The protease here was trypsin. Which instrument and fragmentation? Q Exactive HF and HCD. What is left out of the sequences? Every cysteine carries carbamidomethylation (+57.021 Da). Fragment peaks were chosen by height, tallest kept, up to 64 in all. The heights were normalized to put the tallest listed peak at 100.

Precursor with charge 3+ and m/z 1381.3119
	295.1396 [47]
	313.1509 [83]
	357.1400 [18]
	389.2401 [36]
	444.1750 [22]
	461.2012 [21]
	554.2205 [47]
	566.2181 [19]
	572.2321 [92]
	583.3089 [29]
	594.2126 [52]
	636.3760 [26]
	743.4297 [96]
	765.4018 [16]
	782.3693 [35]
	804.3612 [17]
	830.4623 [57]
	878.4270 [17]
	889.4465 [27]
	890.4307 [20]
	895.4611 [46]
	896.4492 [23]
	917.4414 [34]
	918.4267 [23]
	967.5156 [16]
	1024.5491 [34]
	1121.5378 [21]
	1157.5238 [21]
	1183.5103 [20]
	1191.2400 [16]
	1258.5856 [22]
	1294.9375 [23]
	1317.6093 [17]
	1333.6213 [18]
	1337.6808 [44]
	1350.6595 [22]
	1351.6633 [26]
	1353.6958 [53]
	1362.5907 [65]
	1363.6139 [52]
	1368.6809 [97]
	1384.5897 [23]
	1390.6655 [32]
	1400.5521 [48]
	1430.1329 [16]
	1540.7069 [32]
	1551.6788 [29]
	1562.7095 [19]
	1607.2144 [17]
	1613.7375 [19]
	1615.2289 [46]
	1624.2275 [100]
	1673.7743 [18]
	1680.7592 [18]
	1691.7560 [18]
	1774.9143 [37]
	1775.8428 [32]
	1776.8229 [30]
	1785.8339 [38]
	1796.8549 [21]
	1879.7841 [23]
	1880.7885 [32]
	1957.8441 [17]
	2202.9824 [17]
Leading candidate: no peptide assigned